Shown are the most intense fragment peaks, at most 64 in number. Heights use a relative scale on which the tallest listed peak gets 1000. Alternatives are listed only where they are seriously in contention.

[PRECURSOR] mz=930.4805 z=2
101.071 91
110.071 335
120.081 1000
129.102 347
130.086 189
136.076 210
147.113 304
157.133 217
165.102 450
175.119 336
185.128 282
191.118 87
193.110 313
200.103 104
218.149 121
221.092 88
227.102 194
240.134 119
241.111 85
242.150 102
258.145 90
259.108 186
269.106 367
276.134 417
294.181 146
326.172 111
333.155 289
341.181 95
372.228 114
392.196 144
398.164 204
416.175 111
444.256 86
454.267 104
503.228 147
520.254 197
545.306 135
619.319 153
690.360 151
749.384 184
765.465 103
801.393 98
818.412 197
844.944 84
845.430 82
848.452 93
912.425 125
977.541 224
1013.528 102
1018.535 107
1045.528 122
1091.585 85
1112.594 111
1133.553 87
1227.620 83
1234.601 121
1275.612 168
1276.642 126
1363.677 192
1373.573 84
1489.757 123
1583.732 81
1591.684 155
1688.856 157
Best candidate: ISGLTITEVQTGDTPATR [probable, 90%]
Mods: none | Calculated monoisotopic mass: 1858.9636 Da | Precursor mass error: -9.2 ppm | Intensity explained: 14% | Bonds covered: 8 of 17 | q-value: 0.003 | Residues the ladder does not order: I1-G3, T5-I6, T7-E8, V9-Q10, T11-D13, P15-T17
Annotated peaks: 101.071 (imm(Q)), 175.119 (y1), 240.134 (b3-H2O), 258.145 (b3), 444.256 (y4), 454.267 (b5-H2O), 545.306 (y5), 818.412 (y8), 1045.528 (y10), 1275.612 (y12), 1489.757 (y14)

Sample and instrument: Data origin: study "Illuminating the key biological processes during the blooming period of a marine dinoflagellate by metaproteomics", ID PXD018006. The biological source of the sample is Prorocentrum donghaiense. The sample: material: cells (field phytoplankton); setting: coastal sea, dinoflagellate bloom area; extract: tryptic peptides, high-pH reversed-phase fraction. Proteins were digested with trypsin. The fragmentation method was HCD, and the measurements were made on Q Exactive HF.